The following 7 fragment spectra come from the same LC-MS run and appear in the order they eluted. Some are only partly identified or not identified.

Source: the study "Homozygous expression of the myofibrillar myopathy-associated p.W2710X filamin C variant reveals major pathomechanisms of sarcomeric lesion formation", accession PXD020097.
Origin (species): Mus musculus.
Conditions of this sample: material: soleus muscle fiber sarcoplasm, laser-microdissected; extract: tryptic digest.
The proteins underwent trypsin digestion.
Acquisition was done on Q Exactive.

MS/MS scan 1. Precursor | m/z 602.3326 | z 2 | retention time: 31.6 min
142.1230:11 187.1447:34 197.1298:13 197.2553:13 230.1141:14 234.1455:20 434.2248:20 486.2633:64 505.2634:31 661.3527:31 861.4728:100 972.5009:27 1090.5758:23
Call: ITQSLK(fo)AEASK (prob. 90%)
Formula: C51H90N14O19
Monoisotopic mass: 1202.6507 Da
Error: -0.0 ppm
Backbone bonds with an ion: 6 of 10
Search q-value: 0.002
Explained peaks: 187.1447 -> a2, 197.1298 -> b2-H2O, 230.1141 -> internal TQ, 234.1455 -> y2, 434.2248 -> y4, 486.2633 -> y9-H2O 2+, 505.2634 -> y5, 661.3527 -> y6, 861.4728 -> y8, 972.5009 -> y9-NH3, 1090.5758 -> y10

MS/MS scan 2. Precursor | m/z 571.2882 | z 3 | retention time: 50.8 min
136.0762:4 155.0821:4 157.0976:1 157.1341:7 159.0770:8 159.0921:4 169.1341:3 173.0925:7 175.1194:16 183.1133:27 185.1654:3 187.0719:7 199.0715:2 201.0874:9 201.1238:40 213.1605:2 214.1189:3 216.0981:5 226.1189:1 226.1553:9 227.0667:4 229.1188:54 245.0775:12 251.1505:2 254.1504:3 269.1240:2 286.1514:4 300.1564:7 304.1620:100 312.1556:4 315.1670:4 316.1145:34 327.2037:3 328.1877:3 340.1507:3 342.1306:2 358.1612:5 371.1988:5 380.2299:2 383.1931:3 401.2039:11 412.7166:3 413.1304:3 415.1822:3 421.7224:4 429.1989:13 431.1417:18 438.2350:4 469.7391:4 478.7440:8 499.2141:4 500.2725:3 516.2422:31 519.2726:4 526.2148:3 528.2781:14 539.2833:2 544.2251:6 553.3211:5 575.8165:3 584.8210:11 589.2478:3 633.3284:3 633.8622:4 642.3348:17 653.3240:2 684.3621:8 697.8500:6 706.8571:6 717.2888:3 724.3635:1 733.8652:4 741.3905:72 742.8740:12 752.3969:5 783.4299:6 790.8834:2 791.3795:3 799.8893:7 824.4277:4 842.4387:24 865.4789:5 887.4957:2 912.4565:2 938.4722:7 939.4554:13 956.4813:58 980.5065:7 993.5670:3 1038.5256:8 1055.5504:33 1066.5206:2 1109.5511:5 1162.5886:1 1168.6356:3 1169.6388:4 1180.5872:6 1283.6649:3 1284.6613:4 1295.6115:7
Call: LDAEDIVNTPKPDER (prob. 99%)
Formula: C72H118N20O28
Monoisotopic mass: 1710.8424 Da
Error: +0.2 ppm
Backbone bonds with an ion: 12 of 14
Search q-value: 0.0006
Explained peaks: 159.0770 -> internal DA-CO, 173.0925 -> internal AE-CO, 175.1194 -> y1, 185.1654 -> internal IV-CO, 187.0719 -> internal DA, 201.0874 -> internal AE, 201.1238 -> a2, 213.1605 -> internal IV, 214.1189 -> internal VN, 216.0981 -> internal NT, 226.1553 -> internal PK, 227.0667 -> internal ED-H2O, 229.1188 -> b2, 245.0775 -> internal ED, 286.1514 -> y2-H2O, 300.1564 -> b3, 304.1620 -> y2, 315.1670 -> internal VNT, 316.1145 -> internal DAE, 327.2037 -> internal IVN, 328.1877 -> internal DIV, 340.1507 -> internal EDI-H2O, 342.1306 -> internal PDE, 358.1612 -> internal EDI, 371.1988 -> y6 2+, 401.2039 -> a4, 412.7166 -> y7-H2O 2+, 421.7224 -> y7 2+, 429.1989 -> b4, 431.1417 -> internal DAED, 438.2350 -> internal PKPD, 469.7391 -> y8-H2O 2+, 478.7440 -> y8 2+, 499.2141 -> y4-NH3, 516.2422 -> y4, 519.2726 -> y9-H2O 2+, 526.2148 -> b5-H2O, 528.2781 -> y9 2+, 544.2251 -> b5, 575.8165 -> y10-H2O 2+, 584.8210 -> y10 2+, 633.3284 -> y11-H2O 2+, 642.3348 -> y11 2+, 697.8500 -> y12-H2O 2+, 706.8571 -> y12 2+, 724.3635 -> y6-NH3, 733.8652 -> y13-NH3 2+, 741.3905 -> y6, 790.8834 -> y14-H2O 2+, 791.3795 -> y14-NH3 2+, 799.8893 -> y14 2+, 824.4277 -> y7-H2O, 842.4387 -> y7, 938.4722 -> y8-H2O, 939.4554 -> y8-NH3, 956.4813 -> y8, 1038.5256 -> y9-NH3, 1055.5504 -> y9, 1168.6356 -> y10, 1169.6388 -> y10 13C, 1283.6649 -> y11, 1284.6613 -> y11 13C

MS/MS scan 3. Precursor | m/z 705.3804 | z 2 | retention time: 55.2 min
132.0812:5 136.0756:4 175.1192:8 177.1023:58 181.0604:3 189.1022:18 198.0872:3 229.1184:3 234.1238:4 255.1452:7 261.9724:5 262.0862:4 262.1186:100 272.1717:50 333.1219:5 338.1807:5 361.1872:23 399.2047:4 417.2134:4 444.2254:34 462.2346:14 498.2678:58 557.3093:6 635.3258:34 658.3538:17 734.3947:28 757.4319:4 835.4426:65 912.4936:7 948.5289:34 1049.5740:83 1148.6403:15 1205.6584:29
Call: (cam)-FGVTITVHPEPR (prob. 90%)
Formula: C64H100N18O18
Monoisotopic mass: 1408.7463 Da
Error: -0.0 ppm
Backbone bonds with an ion: 10 of 11
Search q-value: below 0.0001
Explained peaks: 175.1192 -> y1, 177.1023 -> a1, 234.1238 -> a2, 255.1452 -> y2-NH3, 262.1186 -> b2, 272.1717 -> y2, 338.1807 -> internal TVH, 361.1872 -> b3, 444.2254 -> b4-H2O, 462.2346 -> b4, 498.2678 -> y4, 557.3093 -> b5-H2O, 635.3258 -> y5, 658.3538 -> b6-H2O, 734.3947 -> y6, 757.4319 -> b7-H2O, 835.4426 -> y7, 912.4936 -> b8, 948.5289 -> y8, 1049.5740 -> y9, 1148.6403 -> y10, 1205.6584 -> y11

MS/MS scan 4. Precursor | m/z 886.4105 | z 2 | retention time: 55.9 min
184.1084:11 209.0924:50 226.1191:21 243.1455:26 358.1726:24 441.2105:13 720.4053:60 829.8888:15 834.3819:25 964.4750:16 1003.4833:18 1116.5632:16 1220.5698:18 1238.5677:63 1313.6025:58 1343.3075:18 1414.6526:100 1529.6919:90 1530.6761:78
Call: NKDTGT(fo)YEDFVEGLR (prob. 35%) / another sequence or form (prob. 65%)
Explained peaks: 226.1191 -> b2-NH3, 243.1455 -> b2, 358.1726 -> b3, 441.2105 -> b4-H2O, 720.4053 -> y6, 964.4750 -> y8, 1238.5677 -> y10-H2O, 1313.6025 -> y11, 1414.6526 -> y12

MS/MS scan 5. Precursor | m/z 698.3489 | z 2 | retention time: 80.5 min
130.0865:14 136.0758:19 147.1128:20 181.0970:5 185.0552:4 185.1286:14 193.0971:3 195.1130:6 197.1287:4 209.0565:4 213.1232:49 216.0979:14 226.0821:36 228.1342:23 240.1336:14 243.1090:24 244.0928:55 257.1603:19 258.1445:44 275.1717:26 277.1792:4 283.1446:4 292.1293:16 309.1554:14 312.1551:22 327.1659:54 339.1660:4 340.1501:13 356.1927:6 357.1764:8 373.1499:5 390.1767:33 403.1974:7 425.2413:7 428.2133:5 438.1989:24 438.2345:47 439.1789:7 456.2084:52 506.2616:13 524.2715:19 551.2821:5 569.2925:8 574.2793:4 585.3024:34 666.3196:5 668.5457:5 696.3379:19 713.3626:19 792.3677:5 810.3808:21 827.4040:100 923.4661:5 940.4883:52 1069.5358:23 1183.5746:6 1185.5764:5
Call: (fo)-ALNEINQFYQK (prob. 80%) / another sequence or form (prob. 20%)
Explained peaks: 130.0865 -> y1-NH3, 136.0758 -> Y immonium, 147.1128 -> y1, 185.1286 -> a2, 195.1130 -> b2-H2O, 213.1232 -> b2, 216.0979 -> internal NE-CO, 226.0821 -> internal NE-H2O, 228.1342 -> internal LN, 243.1090 -> internal NQ, 244.0928 -> internal NE, 257.1603 -> y2-H2O, 258.1445 -> y2-NH3, 275.1717 -> y2, 292.1293 -> internal YQ, 309.1554 -> b3-H2O, 327.1659 -> b3, 339.1660 -> internal LNE-H2O, 356.1927 -> internal INQ, 357.1764 -> internal LNE, 390.1767 -> internal NQF, 428.2133 -> a4, 438.1989 -> b4-H2O, 438.2345 -> y3, 439.1789 -> b4-NH3, 456.2084 -> b4, 551.2821 -> b5-H2O, 569.2925 -> b5, 585.3024 -> y4, 696.3379 -> y5-NH3, 713.3626 -> y5, 810.3808 -> y6-NH3, 827.4040 -> y6, 923.4661 -> y7-NH3, 940.4883 -> y7, 1069.5358 -> y8, 1183.5746 -> y9

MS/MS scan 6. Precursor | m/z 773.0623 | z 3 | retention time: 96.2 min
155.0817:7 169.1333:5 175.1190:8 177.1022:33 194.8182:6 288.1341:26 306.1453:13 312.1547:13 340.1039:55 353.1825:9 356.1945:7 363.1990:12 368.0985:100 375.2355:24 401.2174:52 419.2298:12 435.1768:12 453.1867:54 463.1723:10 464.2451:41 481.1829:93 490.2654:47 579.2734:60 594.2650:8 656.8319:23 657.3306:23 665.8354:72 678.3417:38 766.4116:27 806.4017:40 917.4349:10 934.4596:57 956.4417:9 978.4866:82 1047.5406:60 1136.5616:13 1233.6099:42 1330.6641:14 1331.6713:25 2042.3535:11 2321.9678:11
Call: (cam)-FTLAVSPVDPPGTPDYIDVTR (prob. 65%) / another sequence or form (prob. 35%)
Explained peaks: 155.0817 -> internal PG, 175.1190 -> y1, 177.1022 -> a1, 288.1341 -> b2-H2O, 306.1453 -> b2, 312.1547 -> internal PVD, 353.1825 -> internal PPGT, 375.2355 -> y3, 401.2174 -> b3-H2O, 419.2298 -> b3, 490.2654 -> b4, 656.8319 -> y12-H2O 2+, 657.3306 -> y12-H2O 2+ 13C, 665.8354 -> y12 2+, 766.4116 -> y6, 978.4866 -> y8, 1136.5616 -> y10, 1233.6099 -> y11, 1330.6641 -> y12

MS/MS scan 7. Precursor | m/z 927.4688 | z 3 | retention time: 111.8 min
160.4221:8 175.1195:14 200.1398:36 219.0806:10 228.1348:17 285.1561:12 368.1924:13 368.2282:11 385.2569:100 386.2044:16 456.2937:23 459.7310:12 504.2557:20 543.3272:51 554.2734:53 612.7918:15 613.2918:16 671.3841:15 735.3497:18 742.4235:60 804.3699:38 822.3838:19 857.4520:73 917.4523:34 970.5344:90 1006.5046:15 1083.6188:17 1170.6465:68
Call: (cam)-VAGTWYSLAM(ox)AASDISLLDAQSAPLR (prob. 75%) / another sequence or form (prob. 25%)
Explained peaks: 175.1195 -> y1, 200.1398 -> a2, 219.0806 -> internal AM(ox), 228.1348 -> b2, 285.1561 -> b3, 368.1924 -> b4-H2O, 368.2282 -> y3-NH3, 385.2569 -> y3, 386.2044 -> b4, 456.2937 -> y4, 543.3272 -> y5, 554.2734 -> b5-H2O, 671.3841 -> y6, 735.3497 -> b6, 742.4235 -> y7, 804.3699 -> b7-H2O, 822.3838 -> b7, 857.4520 -> y8, 917.4523 -> b8-H2O, 970.5344 -> y9, 1006.5046 -> b9, 1083.6188 -> y10, 1170.6465 -> y11